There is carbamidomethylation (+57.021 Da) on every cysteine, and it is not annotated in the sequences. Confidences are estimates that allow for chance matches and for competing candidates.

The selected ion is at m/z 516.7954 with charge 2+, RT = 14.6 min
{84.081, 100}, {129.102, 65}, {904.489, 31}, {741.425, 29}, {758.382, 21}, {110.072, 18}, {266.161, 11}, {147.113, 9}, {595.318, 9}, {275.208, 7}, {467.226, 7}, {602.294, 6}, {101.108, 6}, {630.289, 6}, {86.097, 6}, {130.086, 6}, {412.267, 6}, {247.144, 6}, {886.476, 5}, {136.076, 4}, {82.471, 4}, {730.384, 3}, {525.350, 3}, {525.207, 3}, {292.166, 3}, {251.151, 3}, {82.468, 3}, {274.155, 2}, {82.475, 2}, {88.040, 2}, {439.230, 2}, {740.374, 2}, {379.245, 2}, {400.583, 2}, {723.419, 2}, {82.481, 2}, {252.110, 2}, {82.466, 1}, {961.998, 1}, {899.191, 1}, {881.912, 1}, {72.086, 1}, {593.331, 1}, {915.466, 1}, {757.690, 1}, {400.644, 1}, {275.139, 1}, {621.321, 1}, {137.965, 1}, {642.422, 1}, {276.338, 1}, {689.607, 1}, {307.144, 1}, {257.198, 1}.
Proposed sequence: KYSELHKK
How sure: 99%
Elemental formula: C47H77N13O13; Mass error: -0.1 ppm; Protein: Elongation factor 1-gamma, putative (G4LXB1); Protein's organism: Schistosoma mansoni; Observed mass: 1031.576 Da
Explained peaks: 84.081 = immonium K-NH3, 86.097 = immonium L/I, 101.108 = a1, 110.072 = immonium H, 129.102 = y1-H2O, 130.086 = y1-NH3, 136.076 = immonium Y, 147.113 = y1, 257.198 = y2-H2O, 274.155 = b2-H2O, 275.139 = b2-NH3, 275.208 = y2, 292.166 = b2, 379.245 = internal LHK, 412.267 = y3, 467.226 = internal SELH, 525.350 = y4, 593.331 = a5, 621.321 = b5, 723.419 = y6-H2O, 730.384 = a6, 740.374 = b6-H2O, 741.425 = y6, 758.382 = b6, 886.476 = b7, 904.489 = y7

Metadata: Species sampled: Schistosoma mansoni. The sample: material: esophageal fragment; time: adult, 45 days after mouse infection. Enzymatic digestion was performed using trypsin.